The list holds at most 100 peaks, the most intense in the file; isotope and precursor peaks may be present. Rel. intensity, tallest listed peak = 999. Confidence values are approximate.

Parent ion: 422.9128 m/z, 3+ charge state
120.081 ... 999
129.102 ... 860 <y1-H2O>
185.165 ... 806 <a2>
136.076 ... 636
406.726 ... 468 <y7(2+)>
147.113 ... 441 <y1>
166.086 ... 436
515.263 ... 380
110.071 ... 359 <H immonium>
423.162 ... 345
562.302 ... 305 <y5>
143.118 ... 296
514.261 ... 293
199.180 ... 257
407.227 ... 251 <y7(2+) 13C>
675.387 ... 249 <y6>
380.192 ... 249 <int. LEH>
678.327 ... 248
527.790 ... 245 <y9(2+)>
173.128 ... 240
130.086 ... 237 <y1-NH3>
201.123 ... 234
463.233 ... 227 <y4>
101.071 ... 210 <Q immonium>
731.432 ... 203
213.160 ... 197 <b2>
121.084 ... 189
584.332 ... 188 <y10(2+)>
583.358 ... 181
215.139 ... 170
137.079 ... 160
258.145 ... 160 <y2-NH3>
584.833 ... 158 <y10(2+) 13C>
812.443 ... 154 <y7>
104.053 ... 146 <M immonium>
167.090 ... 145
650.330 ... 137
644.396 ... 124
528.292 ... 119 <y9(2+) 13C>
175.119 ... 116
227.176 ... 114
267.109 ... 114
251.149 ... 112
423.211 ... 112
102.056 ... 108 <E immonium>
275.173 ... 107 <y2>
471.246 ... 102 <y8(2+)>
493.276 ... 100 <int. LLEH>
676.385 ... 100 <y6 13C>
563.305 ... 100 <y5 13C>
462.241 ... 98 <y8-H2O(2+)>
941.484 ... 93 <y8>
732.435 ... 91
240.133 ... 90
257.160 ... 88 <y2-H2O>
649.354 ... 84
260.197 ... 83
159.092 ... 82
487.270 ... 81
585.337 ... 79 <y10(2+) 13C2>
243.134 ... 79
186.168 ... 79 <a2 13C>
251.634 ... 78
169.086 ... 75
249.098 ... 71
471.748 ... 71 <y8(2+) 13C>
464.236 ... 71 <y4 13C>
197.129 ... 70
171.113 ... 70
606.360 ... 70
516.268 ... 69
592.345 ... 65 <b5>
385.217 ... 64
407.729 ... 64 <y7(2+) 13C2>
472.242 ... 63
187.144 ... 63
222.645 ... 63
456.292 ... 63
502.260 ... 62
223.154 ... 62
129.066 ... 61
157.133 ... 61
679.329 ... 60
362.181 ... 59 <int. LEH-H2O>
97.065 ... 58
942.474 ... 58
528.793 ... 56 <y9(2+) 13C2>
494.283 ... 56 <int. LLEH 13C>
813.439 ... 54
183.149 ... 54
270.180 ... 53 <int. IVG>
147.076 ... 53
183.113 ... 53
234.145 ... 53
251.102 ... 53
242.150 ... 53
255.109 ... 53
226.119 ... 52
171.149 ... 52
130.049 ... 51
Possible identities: {"VLLEHIVGMQK": "high"}
Modifications: none
Formula: C57H99N15O15S
Precursor mass error: -0.0 ppm
Bonds covered: 9 of 10
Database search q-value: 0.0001

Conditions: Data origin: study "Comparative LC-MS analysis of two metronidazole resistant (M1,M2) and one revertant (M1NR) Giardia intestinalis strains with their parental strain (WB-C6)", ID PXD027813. Source organism: Giardia lamblia ATCC 50803. Recorded for this sample: material: trophozoite cells; medium: TYI-S-33; strain: WB-C6; genotype: parental, metronidazole sensitive. The peptides come from proteins digested with trypsin. The mass spectrometer used was Q Exactive Plus, with HCD as the fragmentation method.